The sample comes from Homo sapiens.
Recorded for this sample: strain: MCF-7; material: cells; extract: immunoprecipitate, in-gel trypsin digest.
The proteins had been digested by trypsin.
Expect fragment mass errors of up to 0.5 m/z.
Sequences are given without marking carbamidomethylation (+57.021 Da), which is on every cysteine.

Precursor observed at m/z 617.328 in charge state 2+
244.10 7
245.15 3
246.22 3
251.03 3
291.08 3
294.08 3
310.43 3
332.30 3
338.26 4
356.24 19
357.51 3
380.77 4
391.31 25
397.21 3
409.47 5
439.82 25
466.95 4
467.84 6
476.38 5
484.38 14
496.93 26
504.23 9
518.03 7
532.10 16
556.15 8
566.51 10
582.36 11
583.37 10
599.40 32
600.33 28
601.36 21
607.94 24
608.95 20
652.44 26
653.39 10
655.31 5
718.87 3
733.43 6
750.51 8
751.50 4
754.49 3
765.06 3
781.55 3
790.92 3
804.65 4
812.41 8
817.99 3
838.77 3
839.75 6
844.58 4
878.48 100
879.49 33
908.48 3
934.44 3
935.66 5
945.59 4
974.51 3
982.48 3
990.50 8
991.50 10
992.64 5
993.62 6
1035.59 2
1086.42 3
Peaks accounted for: y2 +PK at 244.10, y4 +PE[+14.0157] at 484.38, y6 +PA at 652.44, y7 +E at 781.55, y7++ at 391.31, y8 +P at 878.48, y8++ at 439.82, y9++ +N at 496.93, b4 at 356.24, b6 +PE at 582.36, b8 +PA at 750.51, b10 +PE[+14.0157] at 990.50, y9-H2O at 974.51, b4-H2O at 338.26, b8-NH3 at 733.43, y6 M+1 at 653.39, b8 M+1 at 751.50, y8 M+1 at 879.49
Putative peptide: GLANPEPAPE[+14.0157]PK - very likely, 85%; or other - long shot, 15%
PTMs: methylation on E10 | Elemental formula: C55H88N14O18 | Calculated monoisotopic mass: 1232.6401 Da | Bond coverage: 6 of 11